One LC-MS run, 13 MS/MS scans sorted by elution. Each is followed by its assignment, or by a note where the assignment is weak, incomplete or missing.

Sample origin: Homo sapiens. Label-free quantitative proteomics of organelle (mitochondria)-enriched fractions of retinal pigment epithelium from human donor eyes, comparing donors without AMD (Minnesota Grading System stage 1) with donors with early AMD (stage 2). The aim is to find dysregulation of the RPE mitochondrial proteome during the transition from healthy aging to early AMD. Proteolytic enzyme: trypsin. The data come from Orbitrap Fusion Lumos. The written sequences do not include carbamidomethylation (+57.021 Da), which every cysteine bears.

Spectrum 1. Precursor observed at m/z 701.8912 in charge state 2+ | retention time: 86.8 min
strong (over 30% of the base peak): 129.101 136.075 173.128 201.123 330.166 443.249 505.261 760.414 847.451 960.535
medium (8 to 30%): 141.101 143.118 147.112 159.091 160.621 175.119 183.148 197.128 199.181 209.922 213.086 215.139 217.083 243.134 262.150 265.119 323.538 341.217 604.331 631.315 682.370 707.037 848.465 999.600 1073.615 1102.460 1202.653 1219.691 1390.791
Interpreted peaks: nothing assigned
Putative peptide: no peptide assigned

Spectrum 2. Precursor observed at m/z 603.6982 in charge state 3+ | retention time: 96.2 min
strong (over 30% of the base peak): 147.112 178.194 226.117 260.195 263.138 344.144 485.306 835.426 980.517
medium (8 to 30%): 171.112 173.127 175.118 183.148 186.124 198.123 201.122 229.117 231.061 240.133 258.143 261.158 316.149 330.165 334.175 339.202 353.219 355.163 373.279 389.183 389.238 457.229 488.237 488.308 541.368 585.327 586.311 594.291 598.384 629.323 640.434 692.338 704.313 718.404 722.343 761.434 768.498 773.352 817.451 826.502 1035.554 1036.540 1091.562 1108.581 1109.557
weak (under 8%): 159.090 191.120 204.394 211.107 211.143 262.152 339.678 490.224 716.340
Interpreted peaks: 147.112 -> y1+, 260.195 -> y2+, 485.306 -> y4+, 598.384 -> y5+, 826.502 -> y7+, 585.327 -> y11++, 541.368 -> b5+, 640.434 -> b6+, 768.498 -> b8+, 211.143 -> b2-NH3+, 339.202 -> internal-IPQ
Putative peptide: KVTLVVGASQDIIPQLK
Probability: 99%
Calculated mass: 1808.0771 Da
Cleavages seen: 8 of 16
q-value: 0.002
Peptide ends: one end was not made by the enzyme

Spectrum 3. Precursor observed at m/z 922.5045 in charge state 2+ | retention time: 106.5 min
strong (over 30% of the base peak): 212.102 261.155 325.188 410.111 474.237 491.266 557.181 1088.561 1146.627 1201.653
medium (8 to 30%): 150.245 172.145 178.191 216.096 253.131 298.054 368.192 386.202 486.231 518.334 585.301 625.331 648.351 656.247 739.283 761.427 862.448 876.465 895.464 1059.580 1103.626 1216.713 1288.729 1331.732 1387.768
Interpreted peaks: 261.155 -> y2+, 491.266 -> y4+, 648.351 -> y5+, 761.427 -> y6+, 1059.580 -> y10+, 1146.627 -> y11+, 386.202 -> b4+, 585.301 -> b6+, 474.237 -> y4-NH3+, 368.192 -> b4-H2O+, 895.464 -> b10-H2O+, 216.096 -> internal-SGA
Putative peptide: AVNTQALSGAGILR[Deamidated]MVNK
Probability: 40%

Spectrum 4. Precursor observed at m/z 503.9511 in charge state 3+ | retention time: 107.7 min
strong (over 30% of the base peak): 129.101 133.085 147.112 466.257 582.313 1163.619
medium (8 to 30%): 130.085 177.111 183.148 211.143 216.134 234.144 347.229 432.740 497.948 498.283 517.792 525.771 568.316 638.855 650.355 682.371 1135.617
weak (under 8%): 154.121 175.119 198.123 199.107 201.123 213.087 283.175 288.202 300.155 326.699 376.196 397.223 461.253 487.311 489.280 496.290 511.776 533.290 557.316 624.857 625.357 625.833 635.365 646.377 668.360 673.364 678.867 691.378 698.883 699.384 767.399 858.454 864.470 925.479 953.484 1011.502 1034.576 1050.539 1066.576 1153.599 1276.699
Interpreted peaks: 147.112 -> y1+, 1135.617 -> y10+, 568.316 -> y10++, 624.857 -> y11++, 635.365 -> b5+, 864.470 -> b7+, 1034.576 -> b9+, 1163.619 -> b10+, 130.085 -> y1-NH3+, 673.364 -> b12-NH3++, 497.948 -> precursor-NH3+++, 498.283 -> precursor-NH3+++ iso1, 625.357 -> y11++ iso1
Putative peptide: IFIFNQTGIEAKK as its M+1 isotope
Probability: 85%
Calculated mass: 1507.8399 Da
Cleavages seen: 7 of 12
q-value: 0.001

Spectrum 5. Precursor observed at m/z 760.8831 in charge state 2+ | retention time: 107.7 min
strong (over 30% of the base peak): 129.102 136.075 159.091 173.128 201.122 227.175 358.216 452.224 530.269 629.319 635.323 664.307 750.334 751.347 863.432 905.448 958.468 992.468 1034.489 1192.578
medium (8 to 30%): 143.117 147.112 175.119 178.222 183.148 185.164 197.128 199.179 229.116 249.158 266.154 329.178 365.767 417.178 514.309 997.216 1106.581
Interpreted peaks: nothing assigned
Putative peptide: not identified

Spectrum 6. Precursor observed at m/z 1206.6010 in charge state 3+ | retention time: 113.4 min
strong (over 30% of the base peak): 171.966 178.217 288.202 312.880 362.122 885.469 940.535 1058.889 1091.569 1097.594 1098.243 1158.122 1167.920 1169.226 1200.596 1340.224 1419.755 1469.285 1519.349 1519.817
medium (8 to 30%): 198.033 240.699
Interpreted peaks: 288.202 -> y2+, 885.469 -> y7+, 1158.122 -> y19++, 1419.755 -> y23++, 1469.285 -> y24++, 1519.817 -> y25++, 1200.596 -> precursor-H2O+++
Putative peptide: DPDDHTVCHLLFAN[Deamidated]QTEKDILLRPELEELR
Probability: 40%
Alternatives: DPDDHTVCHLLFANQ[Deamidated]TEKDILLRPELEELR (10%)
The fragments leave the site open.

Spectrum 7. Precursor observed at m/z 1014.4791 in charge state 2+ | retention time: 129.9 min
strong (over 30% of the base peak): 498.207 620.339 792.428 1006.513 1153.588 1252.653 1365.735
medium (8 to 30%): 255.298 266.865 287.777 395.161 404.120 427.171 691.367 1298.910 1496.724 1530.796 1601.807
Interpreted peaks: nothing assigned
Putative peptide: none found

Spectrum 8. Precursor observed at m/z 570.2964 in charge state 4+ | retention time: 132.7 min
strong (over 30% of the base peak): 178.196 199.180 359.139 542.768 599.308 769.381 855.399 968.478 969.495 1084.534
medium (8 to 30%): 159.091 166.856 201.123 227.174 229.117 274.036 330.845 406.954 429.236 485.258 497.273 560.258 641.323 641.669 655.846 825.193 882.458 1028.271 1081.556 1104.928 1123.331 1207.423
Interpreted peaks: 641.323 -> y5+, 769.381 -> y6+, 882.458 -> y7+, 969.495 -> y8+, 485.258 -> y8++, 1084.534 -> y9+, 542.768 -> y9++, 599.308 -> y10++, 655.846 -> y11++, 359.139 -> b3+, 855.399 -> b8+, 968.478 -> b9+, 1081.556 -> b10+, 199.180 -> internal-LL-CO, 201.123 -> internal-SL, 227.174 -> internal-LL, 229.117 -> internal-DL, 429.236 -> internal-LIDS, 159.091 -> imm(W)
Putative peptide: N[Deamidated]GWKPVGDLLIDSLQDHIEK
Probability: 85%
Calculated mass: 2277.1641 Da
Cleavages seen: 9 of 19
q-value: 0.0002

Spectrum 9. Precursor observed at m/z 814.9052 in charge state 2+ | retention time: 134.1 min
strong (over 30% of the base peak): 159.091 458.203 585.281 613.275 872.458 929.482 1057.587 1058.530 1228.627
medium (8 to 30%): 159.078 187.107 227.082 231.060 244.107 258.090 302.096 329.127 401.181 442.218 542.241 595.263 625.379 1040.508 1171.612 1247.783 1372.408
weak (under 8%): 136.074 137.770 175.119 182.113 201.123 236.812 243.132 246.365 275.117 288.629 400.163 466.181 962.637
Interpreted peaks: 175.119 -> y1+, 872.458 -> y8+, 929.482 -> y9+, 1058.530 -> y10+, 1171.612 -> y11+, 1228.627 -> y12+, 401.181 -> b3+, 458.203 -> b4+, 1040.508 -> y10-H2O+, 187.107 -> a2+, 243.132 -> internal-IE, 244.107 -> internal-WG, 159.091 -> imm(W)
Putative peptide: DVWGIEGPID[Dehydrated]AAFTR
Probability: 20%
Alternatives: DVWGIEGPIDAAFT[Dehydrated]R (15%)
The fragments leave the site open.

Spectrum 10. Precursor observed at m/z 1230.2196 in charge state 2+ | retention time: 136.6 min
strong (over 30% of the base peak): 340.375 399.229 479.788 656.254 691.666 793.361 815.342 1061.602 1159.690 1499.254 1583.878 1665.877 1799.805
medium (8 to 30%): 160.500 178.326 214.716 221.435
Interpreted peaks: nothing assigned
Putative peptide: unassigned

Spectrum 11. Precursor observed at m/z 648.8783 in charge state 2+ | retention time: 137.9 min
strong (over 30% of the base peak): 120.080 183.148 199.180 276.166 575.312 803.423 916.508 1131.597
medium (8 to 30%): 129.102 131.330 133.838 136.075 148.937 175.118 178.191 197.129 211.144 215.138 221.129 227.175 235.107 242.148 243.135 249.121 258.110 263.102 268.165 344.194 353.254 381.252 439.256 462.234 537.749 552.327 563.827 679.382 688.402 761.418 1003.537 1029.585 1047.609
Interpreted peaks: 276.166 -> y2+, 462.234 -> y4+, 575.312 -> y5+, 688.402 -> y6+, 803.423 -> y7+, 916.508 -> y8+, 1029.585 -> y9+, 563.827 -> y10++, 268.165 -> b3+, 381.252 -> b4+, 353.254 -> a4+, 183.148 -> internal-PL-CO, 199.180 -> internal-LL-CO, 211.144 -> internal-PL, 227.175 -> internal-LL, 439.256 -> internal-PLLD
Putative peptide: LGPLLDILADSR[Methyl]
Probability: 55%
Alternatives: LGPLLDILAD[Methyl]SR (15%)
The fragments leave the site open.

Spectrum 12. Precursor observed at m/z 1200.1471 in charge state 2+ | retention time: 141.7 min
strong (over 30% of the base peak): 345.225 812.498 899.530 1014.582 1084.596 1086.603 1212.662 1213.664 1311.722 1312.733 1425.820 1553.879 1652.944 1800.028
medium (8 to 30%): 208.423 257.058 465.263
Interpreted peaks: 345.225 -> y3+, 812.498 -> y8+, 899.530 -> y9+, 1213.664 -> y12+, 1312.733 -> y13+, 1425.820 -> y14+, 1553.879 -> y15+, 1652.944 -> y16+, 1800.028 -> y17+
Putative peptide: SIDNGIFVQLVQAN[Deamidated]SPASLVGLR
Probability: 90%
Calculated mass: 2398.2856 Da
Cleavages seen: 9 of 22

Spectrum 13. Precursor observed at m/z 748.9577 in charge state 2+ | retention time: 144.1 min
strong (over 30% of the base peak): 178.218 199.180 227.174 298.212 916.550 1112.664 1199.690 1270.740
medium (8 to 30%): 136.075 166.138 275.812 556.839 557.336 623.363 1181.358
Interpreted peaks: 916.550 -> y8+, 1112.664 -> y10+, 556.839 -> y10++, 1270.740 -> y12+, 227.174 -> b2+, 298.212 -> b3+, 199.180 -> a2+, 557.336 -> y10++ iso1
Putative peptide: ILASPVE[Methyl]LALVVMK
Probability: 35%